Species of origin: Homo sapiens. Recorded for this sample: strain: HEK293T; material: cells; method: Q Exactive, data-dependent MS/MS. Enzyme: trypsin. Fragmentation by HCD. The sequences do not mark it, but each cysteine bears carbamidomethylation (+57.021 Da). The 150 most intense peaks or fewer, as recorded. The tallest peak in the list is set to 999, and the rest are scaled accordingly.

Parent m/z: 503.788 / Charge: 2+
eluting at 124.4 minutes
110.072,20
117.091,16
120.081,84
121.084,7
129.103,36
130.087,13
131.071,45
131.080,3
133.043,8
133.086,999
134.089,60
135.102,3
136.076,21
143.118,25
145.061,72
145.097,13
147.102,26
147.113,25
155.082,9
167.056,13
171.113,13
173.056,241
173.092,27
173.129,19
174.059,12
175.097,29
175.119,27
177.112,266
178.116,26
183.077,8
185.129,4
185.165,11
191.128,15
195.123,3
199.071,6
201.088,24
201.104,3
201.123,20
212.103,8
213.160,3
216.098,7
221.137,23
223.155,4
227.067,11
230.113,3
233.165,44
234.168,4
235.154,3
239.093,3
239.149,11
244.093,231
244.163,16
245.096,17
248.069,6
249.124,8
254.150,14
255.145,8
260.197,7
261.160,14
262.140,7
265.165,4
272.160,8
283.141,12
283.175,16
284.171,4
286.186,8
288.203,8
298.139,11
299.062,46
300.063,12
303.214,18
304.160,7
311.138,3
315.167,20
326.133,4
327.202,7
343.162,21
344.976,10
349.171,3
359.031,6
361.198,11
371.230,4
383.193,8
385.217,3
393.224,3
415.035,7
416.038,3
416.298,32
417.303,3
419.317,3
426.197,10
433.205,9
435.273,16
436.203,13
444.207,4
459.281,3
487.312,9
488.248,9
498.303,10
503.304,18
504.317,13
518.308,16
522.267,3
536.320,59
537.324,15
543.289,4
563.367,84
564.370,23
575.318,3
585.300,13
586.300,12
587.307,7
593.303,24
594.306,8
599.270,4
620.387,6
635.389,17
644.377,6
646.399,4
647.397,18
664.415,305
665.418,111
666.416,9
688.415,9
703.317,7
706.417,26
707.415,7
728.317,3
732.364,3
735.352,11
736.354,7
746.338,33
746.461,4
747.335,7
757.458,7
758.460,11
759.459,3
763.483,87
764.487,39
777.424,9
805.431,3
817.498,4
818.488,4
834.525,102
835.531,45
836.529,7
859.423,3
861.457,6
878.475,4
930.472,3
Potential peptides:
#1 (+43.01)-EAVTFLRK (0.99)
PTMs: carbamylation on the N-terminus
Chemical formula: C45H75N13O13
Calculated mass: 1005.5607 Da
Explained intensity: 40%
Bond coverage: 7 of 7
Protein: Dihydrolipoyllysine-residue succinyltransferase component of 2-oxoglutarate dehydrogenase complex, mitochondrial (DLST, P36957)
Peaks accounted for: y1 +K (147.113), y2 +R (303.214), y3 +L (416.298), y4 +F (563.367), y5 +T (664.415), y6 +V (763.483), y7 +A (834.525), b1 +(+43.01)-E (173.056), b2 +A (244.093), b3 +V (343.162), b4 +T (444.207), y1-H2O (129.103), y1-NH3 (130.087), y2-NH3 (286.186), y5-H2O (646.399), y6-NH3 (746.461), y7-NH3 (817.498), b4-H2O (426.197), a1 (145.061), a2 (216.098), a3 (315.167), internal AVT-H2O (254.150), internal AVT (272.160), internal TFLR (518.308), imm(F) (120.081), imm(F) isotope (121.084), b1 isotope (174.059), b2 isotope (245.096), y3 isotope (417.303), y4 isotope (564.370), y5 isotope (665.418), y5 2nd isotope (666.416), y6 isotope (764.487), y7 isotope (835.531), y7 2nd isotope (836.529)